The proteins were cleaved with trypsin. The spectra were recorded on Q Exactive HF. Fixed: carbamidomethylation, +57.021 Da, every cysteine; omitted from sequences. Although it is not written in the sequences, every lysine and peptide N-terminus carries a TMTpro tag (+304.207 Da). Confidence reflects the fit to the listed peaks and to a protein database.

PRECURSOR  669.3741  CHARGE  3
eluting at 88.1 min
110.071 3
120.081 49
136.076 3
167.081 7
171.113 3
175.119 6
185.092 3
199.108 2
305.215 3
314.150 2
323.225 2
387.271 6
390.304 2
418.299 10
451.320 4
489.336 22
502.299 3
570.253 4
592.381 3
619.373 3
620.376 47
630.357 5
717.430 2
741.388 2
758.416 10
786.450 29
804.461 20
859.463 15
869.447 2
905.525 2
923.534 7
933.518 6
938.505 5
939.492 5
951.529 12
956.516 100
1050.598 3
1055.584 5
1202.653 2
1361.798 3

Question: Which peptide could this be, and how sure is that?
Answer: IAMPSFVPTQQDVLR, 99%

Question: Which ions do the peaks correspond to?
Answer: 120.08 = imm(F) | 167.08 = int(PS-H2O) | 171.11 = int(PT-CO) | 175.12 = y(1) | 185.09 = int(PS) | 199.11 = int(PT) | 305.22 = tag ion | 387.27 = y(3) | 390.30 = a(1) | 418.30 = b(1) | 489.34 = b(2) | 502.30 = y(4) | 570.25 = int(PTQQD) | 592.38 = a(3) | 620.38 = b(3) | 630.36 = y(5) | 717.43 = b(4) | 741.39 = y(6)-NH3 | 758.42 = y(6) | 786.45 = b(5)-H2O | 804.46 = b(5) | 859.46 = y(7) | 923.53 = a(6) | 933.52 = b(6)-H2O | 938.51 = y(8)-H2O | 939.49 = y(8)-NH3 | 951.53 = b(6) | 956.52 = y(8) | 1050.60 = b(7) | 1055.58 = y(9) | 1202.65 = y(10)

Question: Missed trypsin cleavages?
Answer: No site was missed.

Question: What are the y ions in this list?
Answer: y1, y3, y4, y5, y6, y7, y8, y9 and y10.